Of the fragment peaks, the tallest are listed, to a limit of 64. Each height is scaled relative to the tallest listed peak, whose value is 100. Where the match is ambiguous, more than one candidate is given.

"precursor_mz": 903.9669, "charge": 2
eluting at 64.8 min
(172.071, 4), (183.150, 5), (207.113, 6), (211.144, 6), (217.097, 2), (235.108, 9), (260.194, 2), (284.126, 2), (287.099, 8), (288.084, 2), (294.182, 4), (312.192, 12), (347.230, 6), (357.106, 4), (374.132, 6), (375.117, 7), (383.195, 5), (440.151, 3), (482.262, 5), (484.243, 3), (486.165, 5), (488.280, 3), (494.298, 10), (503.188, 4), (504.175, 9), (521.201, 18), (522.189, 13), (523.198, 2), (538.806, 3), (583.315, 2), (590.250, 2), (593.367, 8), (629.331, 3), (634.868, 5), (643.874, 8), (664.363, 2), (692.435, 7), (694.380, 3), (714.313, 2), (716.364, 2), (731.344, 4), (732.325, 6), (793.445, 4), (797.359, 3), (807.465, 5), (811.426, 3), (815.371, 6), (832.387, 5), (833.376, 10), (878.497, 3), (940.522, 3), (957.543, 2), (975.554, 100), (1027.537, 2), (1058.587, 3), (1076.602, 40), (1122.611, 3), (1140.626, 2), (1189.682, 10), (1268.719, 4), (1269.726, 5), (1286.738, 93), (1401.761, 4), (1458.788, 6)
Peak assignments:
975.554,y(9)+
1286.738,y(12)+
1076.602,y(10)+
521.201,b(5)+
312.192,int(PLT)
494.298,y(4)+
1189.682,y(11)+
235.108,b(2)+
504.175,b(5)-NH3+
643.874,y(12)++
287.099,int(NGD)
593.367,y(5)+
692.435,y(6)+
211.144,int(PL)
374.132,int(SNGD)
1458.788,y(14)+
347.230,y(3)+
207.113,a(2)+
482.262,int(PADVV)
832.387,b(8)+
383.195,int(GDPL)
183.150,int(PL-CO)
634.868,y(12)-H2O++
1269.726,y(12)-H2O+ isotope
807.465,y(7)+
503.188,b(5)-H2O+
172.071,int(NG)
1268.719,y(12)-H2O+
294.182,int(PLT-H2O)
731.344,b(7)+
1401.761,y(13)+
878.497,y(8)+
629.331,int(PADVVF)
1058.587,y(10)-H2O+
488.280,y(9)++
538.806,y(10)++
284.126,int(PAD)
957.543,y(9)-H2O+
217.097,b(2)-H2O+
714.313,b(7)-NH3+
260.194,y(2)+
Ranking:
  FSNGDPLTPADVVFSLK - 0.99
Modified residues: none
Error: -0.4 ppm
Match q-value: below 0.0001
Protein's organism: Ferrimicrobium acidiphilum
Observed mass: 1805.919 Da
Order not shown by the fragments: F1-S2, L16-K17

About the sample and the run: Taxonomy: Ferrimicrobium acidiphilum DSM 19497. The sample: strain: DSM 19497; material: cells. Proteins were cut into peptides with trypsin. Setup: Orbitrap Fusion, HCD.